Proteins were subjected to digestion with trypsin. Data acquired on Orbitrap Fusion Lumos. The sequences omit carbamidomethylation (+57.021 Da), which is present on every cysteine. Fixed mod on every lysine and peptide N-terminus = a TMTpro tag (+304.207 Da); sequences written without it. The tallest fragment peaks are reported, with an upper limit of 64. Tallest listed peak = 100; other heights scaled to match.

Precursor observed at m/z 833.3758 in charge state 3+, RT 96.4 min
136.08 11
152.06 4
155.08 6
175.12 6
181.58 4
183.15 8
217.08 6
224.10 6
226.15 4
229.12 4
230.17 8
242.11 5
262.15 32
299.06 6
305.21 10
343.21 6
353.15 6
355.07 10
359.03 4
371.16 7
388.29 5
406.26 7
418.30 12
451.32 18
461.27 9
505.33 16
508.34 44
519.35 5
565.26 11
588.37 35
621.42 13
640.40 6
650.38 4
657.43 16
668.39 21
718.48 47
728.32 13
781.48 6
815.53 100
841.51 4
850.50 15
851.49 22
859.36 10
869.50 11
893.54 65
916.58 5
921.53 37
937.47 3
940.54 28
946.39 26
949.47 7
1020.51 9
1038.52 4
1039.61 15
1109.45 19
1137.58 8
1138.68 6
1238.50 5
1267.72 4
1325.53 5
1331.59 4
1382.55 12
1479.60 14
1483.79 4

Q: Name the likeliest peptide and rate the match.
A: LSYLS(+79.97)APGSEYSMYSTDSR
P(correct): 99%

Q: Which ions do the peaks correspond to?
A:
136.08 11 Imm-Y
152.06 4 unknown
155.08 6 unknown
175.12 6 y1+
181.58 4 unknown
183.15 8 unknown
217.08 6 unknown
224.10 6 int(PGS-H2O)
226.15 4 unknown
229.12 4 unknown
230.17 8 unknown
242.11 5 int(PGS)
262.15 32 y2+
299.06 6 unknown
305.21 10 whole tag
343.21 6 unknown
353.15 6 unknown
355.07 10 unknown
359.03 4 unknown
371.16 7 int(PGSE)
388.29 5 unknown
406.26 7 unknown
418.30 12 b1+
451.32 18 unknown
461.27 9 unknown
505.33 16 b2+
508.34 44 unknown
519.35 5 unknown
565.26 11 y5+
588.37 35 unknown
621.42 13 unknown
640.40 6 a3+
650.38 4 b3-H2O+
657.43 16 unknown
668.39 21 b3+
718.48 47 unknown
728.32 13 y6+
781.48 6 b4+
815.53 100 unknown
841.51 4 unknown
850.50 15 b5-H3PO4+
851.49 22 unknown
859.36 10 y7+
869.50 11 unknown
893.54 65 unknown
916.58 5 unknown
921.53 37 b6-H3PO4+
937.47 3 unknown
940.54 28 unknown
946.39 26 y8+
949.47 7 unknown
1020.51 9 unknown
1038.52 4 unknown
1039.61 15 unknown
1109.45 19 y9+
1137.58 8 unknown
1138.68 6 unknown
1238.50 5 y10+
1267.72 4 unknown
1325.53 5 y11+
1331.59 4 unknown
1382.55 12 y12+
1479.60 14 y13+
1483.79 4 unknown

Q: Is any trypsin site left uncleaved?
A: Count: 0.

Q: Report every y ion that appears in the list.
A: y1, y2, y5, y6, y7, y8, y9, y10, y11, y12 and y13.